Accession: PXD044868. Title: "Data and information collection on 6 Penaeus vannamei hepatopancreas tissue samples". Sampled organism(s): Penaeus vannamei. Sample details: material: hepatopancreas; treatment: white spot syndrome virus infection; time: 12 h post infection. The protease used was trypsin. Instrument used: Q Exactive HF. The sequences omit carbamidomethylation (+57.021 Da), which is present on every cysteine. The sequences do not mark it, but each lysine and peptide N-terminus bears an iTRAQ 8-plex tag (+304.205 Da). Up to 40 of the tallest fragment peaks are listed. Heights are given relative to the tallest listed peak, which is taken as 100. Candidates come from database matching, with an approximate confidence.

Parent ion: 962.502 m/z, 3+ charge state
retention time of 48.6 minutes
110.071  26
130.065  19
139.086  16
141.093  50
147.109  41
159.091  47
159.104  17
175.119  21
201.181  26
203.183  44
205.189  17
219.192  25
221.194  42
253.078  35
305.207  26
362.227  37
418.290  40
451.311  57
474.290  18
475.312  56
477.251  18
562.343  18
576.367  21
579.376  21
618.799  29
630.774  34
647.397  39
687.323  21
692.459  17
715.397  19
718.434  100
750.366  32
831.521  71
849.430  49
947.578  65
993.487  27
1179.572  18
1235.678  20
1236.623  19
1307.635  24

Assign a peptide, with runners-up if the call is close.
GDCIVSGWGALTEGGSSPSALQK, probability 99%

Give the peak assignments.
159.091 → immonium W
362.227 → b1
451.311 → y1
474.290 → y6 2+
477.251 → b2
562.343 → y2-NH3
579.376 → y2
692.459 → y3
750.366 → b4
849.430 → b5
947.578 → y6
993.487 → b7
1179.572 → b8
1235.678 → y10
1236.623 → b9
1307.635 → b10

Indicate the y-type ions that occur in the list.
y1, y2, y3, y6 and y10.

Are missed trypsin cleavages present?
It has none.

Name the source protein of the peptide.
Trypsinogen 2 (C7M84_012950, A0A3R7M136), residues 159 to 181 (shared; other genes: 4).